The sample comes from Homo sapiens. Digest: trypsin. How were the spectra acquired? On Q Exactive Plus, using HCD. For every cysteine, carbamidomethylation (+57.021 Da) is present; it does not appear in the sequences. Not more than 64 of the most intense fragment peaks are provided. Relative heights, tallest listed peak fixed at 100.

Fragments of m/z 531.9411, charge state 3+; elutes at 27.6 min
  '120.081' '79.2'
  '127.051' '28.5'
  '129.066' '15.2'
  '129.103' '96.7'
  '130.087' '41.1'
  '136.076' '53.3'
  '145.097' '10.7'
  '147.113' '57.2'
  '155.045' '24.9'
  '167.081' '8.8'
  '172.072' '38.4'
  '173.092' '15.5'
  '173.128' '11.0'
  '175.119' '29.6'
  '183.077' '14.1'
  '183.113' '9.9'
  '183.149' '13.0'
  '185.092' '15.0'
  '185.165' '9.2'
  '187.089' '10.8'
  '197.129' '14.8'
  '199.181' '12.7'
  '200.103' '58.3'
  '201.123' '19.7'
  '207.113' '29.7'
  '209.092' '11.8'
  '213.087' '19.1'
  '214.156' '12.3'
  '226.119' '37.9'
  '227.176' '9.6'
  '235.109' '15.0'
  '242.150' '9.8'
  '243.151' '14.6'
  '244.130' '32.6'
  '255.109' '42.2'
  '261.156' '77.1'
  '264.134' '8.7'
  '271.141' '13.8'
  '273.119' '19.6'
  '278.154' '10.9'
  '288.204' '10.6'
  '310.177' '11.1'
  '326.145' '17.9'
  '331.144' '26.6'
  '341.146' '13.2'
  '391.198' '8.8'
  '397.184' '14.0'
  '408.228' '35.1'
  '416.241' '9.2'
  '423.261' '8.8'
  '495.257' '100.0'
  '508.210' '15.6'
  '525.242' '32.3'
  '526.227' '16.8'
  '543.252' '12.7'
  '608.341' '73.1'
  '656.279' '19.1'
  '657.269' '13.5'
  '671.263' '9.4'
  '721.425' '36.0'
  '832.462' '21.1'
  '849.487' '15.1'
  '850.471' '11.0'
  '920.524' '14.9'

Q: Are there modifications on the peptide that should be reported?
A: The answer is no.

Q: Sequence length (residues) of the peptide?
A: 15 amino acid residues.

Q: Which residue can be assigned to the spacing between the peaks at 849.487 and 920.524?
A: A residue mass of 71.037, that of alanine (A), matches the observed gap of 71.037.

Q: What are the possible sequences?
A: GNTAAQMAQILSFNK
Estimated probability: 99%
Also possible: none

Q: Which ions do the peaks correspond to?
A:
- 120.081: imm. F
- 129.103: y1-H2O
- 130.087: y1-NH3
- 145.097: int(TA-CO)
- 147.113: y1
- 155.045: b2-NH3
- 172.072: b2
- 173.092: int(TA)
- 173.128: int(LS-CO)
- 183.113: int(LS-H2O)
- 199.181: int(IL-CO)
- 200.103: int(AQ)
- 201.123: int(LS)
- 207.113: int(SF-CO)
- 214.156: int(QI-CO)
- 227.176: int(IL)
- 235.109: int(SF)
- 242.150: int(QI)
- 244.130: y2-NH3
- 255.109: b3-H2O
- 261.156: y2
- 271.141: int(AAQ)
- 273.119: b3
- 326.145: b4-H2O
- 331.144: int(AQM)
- 391.198: y3-NH3
- 397.184: b5-H2O
- 408.228: y3
- 416.241: y7-H2O²⁺
- 495.257: y4
- 525.242: b6-H2O
- 526.227: b6-NH3
- 543.252: b6
- 608.341: y5
- 656.279: b7-H2O
- 657.269: b7-NH3
- 721.425: y6
- 832.462: y7-NH3
- 849.487: y7
- 920.524: y8

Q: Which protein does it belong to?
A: Serpin B6 (SERPINB6, P35237), residues 47 to 61.

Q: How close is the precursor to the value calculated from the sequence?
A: theoretical_mz=531.9400; error=+2.1 ppm.

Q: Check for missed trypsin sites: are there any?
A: There are none.